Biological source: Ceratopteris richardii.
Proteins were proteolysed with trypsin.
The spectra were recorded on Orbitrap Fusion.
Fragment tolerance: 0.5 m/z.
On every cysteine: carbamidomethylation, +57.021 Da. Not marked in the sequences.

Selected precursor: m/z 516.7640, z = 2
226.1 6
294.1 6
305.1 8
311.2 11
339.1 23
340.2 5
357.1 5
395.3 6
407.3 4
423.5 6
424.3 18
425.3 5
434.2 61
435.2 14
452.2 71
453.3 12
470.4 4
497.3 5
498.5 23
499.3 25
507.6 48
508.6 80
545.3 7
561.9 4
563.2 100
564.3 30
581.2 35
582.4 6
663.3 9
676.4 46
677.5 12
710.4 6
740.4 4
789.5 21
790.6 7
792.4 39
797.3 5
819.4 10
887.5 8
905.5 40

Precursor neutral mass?
Neutral mass: 1031.513 Da; formula: (m/z − 1.00728) × 2.

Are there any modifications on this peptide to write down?
No reportable modification.

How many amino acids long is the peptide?
The peptide is 9 residues long.

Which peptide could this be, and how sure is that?
#1 ENLLEESAK (99%)

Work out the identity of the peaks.
226.1 is b2-H2O; 305.1 is y3; 339.1 is b3-H2O; 357.1 is b3; 395.3 is y7^2+; 434.2 is y4; 435.2 is y4 13C; 452.2 is y8^2+ or b4-H2O; 507.6 is precursor-H2O^2+; 508.6 is precursor-NH3^2+; 545.3 is y5-H2O; 563.2 is y5; 564.3 is y5 13C; 581.2 is b5-H2O; 676.4 is y6; 677.5 is y6 13C; 710.4 is b6-H2O; 789.5 is y7; 790.6 is y7 13C; 797.3 is b7-H2O

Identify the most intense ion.
Assignment for m/z 563.2: y5, i.e. the last 5 residues (EESAK), charge 1+.

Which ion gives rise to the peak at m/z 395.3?
The peak at m/z 395.3 is y7^2+: the last 7 residues (LLEESAK), charge 2+.